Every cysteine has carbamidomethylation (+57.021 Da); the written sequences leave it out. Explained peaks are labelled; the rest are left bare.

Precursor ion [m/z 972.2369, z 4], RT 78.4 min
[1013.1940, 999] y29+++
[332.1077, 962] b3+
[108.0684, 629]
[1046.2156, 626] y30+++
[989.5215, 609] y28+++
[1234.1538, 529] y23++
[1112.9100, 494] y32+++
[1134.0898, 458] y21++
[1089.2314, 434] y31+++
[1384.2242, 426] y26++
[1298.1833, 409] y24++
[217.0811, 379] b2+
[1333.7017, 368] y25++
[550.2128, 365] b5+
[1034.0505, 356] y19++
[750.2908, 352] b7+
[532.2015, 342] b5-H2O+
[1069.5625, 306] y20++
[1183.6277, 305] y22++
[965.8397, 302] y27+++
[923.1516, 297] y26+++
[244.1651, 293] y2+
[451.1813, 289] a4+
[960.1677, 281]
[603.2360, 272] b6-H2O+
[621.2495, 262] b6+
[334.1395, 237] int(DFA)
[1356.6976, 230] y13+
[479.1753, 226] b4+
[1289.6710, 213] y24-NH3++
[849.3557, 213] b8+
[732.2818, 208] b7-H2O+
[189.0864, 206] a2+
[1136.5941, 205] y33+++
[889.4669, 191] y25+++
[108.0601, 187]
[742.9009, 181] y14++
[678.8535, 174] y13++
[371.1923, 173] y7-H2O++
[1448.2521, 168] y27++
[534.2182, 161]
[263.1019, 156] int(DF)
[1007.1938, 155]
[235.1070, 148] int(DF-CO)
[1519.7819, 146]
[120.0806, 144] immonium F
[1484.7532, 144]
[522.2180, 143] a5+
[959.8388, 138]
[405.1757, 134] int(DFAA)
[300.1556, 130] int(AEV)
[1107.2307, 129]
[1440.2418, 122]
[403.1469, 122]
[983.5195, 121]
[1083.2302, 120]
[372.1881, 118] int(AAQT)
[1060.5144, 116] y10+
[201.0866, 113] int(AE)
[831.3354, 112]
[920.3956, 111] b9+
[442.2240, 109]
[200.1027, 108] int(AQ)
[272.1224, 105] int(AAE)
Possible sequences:
1. SEDFAAEVAAQTAQTVEAPKVEEKPAKVDSVEEASPK - very strong
Modifications: none | Share of listed intensity explained: 84% | Organism: Marchantia polymorpha | Measured neutral mass: 3884.918 Da | Order not shown by the fragments: S1-E2, P19-E23, P25-K27, V28-S35, P36-K37

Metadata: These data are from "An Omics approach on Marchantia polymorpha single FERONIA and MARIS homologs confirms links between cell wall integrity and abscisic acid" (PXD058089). Source species: Marchantia polymorpha. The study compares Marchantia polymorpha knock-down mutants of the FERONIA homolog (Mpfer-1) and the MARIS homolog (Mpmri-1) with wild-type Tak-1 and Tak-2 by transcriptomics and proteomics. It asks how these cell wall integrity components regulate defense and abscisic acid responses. Sample conditions: run type: fraction series; material: thallus with rhizoids; pooled conditions: Tak-1, Tak-2, Mpfer-1, Mpmri-1; extract: strong cation exchange fractionation; fraction: SCX fraction 7. Enzyme: trypsin. The mass spectrometer used was Q Exactive Plus, with HCD as the fragmentation method.